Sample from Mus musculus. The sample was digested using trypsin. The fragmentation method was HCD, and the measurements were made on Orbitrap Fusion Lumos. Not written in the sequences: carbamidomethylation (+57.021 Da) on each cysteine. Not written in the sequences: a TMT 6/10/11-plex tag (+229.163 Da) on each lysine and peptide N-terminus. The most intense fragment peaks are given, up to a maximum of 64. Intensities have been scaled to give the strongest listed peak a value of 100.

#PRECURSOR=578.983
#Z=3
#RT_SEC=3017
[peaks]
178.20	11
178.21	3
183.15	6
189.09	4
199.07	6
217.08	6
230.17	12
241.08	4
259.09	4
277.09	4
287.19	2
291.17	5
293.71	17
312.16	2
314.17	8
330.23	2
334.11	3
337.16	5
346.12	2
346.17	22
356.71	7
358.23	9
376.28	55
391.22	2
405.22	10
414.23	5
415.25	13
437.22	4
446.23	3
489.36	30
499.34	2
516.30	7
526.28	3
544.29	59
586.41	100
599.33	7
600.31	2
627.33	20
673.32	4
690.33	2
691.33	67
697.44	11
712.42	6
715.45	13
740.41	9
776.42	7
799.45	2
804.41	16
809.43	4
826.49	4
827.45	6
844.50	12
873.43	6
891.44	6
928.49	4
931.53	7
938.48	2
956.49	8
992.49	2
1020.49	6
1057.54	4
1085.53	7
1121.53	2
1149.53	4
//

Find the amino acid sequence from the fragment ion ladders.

The precursor's neutral mass is 1733.927 Da, given m/z 578.983 and charge 3+.

The y ions, taken from the C-terminus, build up from water plus a proton (19.018):
y1 376.28: +357.26 = K(+229.16)
y2 489.36: +113.08 = L/I
y3 586.41: +97.05 = P
y4 715.45: +129.04 = E
y5 844.50: +129.05 = E
y6 931.53: +87.03 = S
Going from the last y ion to the whole peptide (MH+): 803.40 = a stretch that the mass alone does not identify

b series (read from the N-terminus; start 1.007, a proton):
b1 287.19: +286.18 = G with the terminal +229.16
b2 358.23: +71.04 = A
b3 415.25: +57.02 = G
b4 544.29: +129.04 = E
b5 691.33: +147.04 = M(+15.99)
b6 804.41: +113.08 = L/I
b7 891.44: +87.03 = S
b8 1020.49: +129.05 = E
b9 1149.53: +129.04 = E
Between the last b ion and the whole peptide (MH+ - H2O): 567.39 = a stretch that the mass alone does not identify

Spectrum assigned to GAGEM(+15.99)LSEEPLK (calc. 1733.928 Da). The masses do not tell L from I, so that choice is not read from the ladders.

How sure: confident
Identified fragments: 189.09 -> int(SE-28), 199.07 -> int(SE-18), 217.08 -> int(SE), 230.17 -> tag ion, 241.08 -> int(EE-18), 259.09 -> int(EE), 277.09 -> int(EM(+15.99)), 287.19 -> b1, 293.71 -> y3^2+, 330.23 -> a2, 334.11 -> int(GEM(+15.99)), 346.12 -> int(SEE), 358.23 -> b2, 376.28 -> y1, 415.25 -> b3, 489.36 -> y2, 516.30 -> a4, 526.28 -> b4-18, 544.29 -> b4, 586.41 -> y3, 627.33 -> b5-64, 673.32 -> b5-18, 691.33 -> b5, 697.44 -> y4-18, 715.45 -> y4, 740.41 -> b6-64, 776.42 -> a6, 804.41 -> b6, 826.49 -> y5-18, 827.45 -> b7-64, 844.50 -> y5, 873.43 -> b7-18, 891.44 -> b7, 931.53 -> y6, 956.49 -> b8-64, 992.49 -> a8, 1020.49 -> b8, 1085.53 -> b9-64, 1121.53 -> a9, 1149.53 -> b9